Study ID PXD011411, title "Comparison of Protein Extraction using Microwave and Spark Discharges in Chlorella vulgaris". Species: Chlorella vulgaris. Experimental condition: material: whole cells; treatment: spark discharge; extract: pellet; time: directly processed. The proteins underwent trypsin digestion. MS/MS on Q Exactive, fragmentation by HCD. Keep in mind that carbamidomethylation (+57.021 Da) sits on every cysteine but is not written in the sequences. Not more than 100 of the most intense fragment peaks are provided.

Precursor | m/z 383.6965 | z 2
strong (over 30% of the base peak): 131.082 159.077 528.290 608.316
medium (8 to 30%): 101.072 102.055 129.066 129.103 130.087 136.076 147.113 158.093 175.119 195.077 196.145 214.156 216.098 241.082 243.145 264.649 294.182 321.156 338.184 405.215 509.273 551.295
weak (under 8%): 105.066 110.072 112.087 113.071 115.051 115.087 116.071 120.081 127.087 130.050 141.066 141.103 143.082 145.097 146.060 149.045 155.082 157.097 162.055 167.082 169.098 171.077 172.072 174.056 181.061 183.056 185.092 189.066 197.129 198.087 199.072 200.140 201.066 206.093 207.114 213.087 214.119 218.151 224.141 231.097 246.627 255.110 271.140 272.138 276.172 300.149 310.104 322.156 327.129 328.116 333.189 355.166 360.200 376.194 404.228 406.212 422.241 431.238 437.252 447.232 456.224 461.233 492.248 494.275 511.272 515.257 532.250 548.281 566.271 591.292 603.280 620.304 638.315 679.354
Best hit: SAGGGVYR
Reliability: 99%
Mods: none
Theoretical neutral mass: 765.3770 Da
Share of listed intensity explained: 53%
Order not fixed by the main ion series: none
Fragment assignments:
175.119 y1
338.184 y2
437.252 y3
494.275 y4
551.295 y5
608.316 y6
679.354 y7
159.077 b2
216.098 b3
158.093 y1-NH3
321.156 y2-NH3
591.292 y6-NH3
141.066 b2-H2O
198.087 b3-H2O
255.110 b4-H2O
131.082 a2
101.072 int. AG-CO
115.051 int. GG
129.066 int. AG
129.103 int. GV-CO
157.097 int. GV
172.072 int. GGG
214.119 int. GGV
271.140 int. GGGV
112.087 Imm-R-NH3
136.076 Imm-Y